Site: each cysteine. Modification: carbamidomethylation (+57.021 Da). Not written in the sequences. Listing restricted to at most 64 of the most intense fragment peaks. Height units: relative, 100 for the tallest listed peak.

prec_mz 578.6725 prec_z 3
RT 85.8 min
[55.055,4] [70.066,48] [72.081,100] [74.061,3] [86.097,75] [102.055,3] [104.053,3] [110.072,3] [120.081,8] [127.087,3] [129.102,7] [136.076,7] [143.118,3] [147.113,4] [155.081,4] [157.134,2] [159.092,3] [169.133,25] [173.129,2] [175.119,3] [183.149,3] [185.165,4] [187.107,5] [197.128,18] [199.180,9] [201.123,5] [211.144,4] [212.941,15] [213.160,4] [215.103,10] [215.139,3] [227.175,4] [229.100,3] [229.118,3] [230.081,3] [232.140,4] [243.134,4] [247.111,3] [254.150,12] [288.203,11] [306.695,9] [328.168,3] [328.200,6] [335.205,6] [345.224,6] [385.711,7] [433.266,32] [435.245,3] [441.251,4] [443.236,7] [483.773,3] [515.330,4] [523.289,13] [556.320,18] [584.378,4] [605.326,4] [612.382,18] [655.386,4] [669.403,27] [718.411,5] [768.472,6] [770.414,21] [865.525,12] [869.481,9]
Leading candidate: RTGQIVDVPVGPGLLGR 99%
Monoisotopic mass: 1732.9948 Da
Error: +0.5 ppm
Intensity explained: 79%
Bonds covered: 12 of 16
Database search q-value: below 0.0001
Source protein: ATP synthase subunit alpha (CNAG_05750, J9VP88)
Position in protein: 121-137
Observed mass: 1732.996 Da
Order taken from the database: R1-Q4, G13-L14
Matched peaks: 70.066 imm. P; 72.081 imm. V; 74.061 imm. T; 86.097 imm. L/I; 127.087 internal GP-CO; 155.081 internal GP; 169.133 internal VP-CO; 175.119 y1+; 185.165 internal IV-CO; 187.107 internal VD-CO; 197.128 internal VP; 199.180 internal LL-CO; 213.160 internal IV; 215.103 internal VD; 227.175 internal LL; 232.140 y2+; 254.150 internal PVG; 306.695 y6++; 328.200 b6++; 335.205 y7++; 345.224 y3+; 385.711 b7++; 433.266 y9++; 435.245 b8++; 443.236 b4+; 483.773 b9++; 515.330 y5+; 556.320 b5+; 612.382 y6+; 655.386 b6+; 669.403 y7+; 768.472 y8+; 770.414 b7+; 865.525 y9+; 869.481 b8+

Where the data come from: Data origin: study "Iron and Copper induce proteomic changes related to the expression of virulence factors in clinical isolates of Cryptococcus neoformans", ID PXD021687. The sample material stems from Cryptococcus neoformans VNI. Experimental condition: strain: clinical isolate 2807 (VNI); material: cytoplasmic protein extract of yeast cells; medium: minimal medium. Proteins were subjected to digestion with trypsin. Which instrument? Q Exactive HF.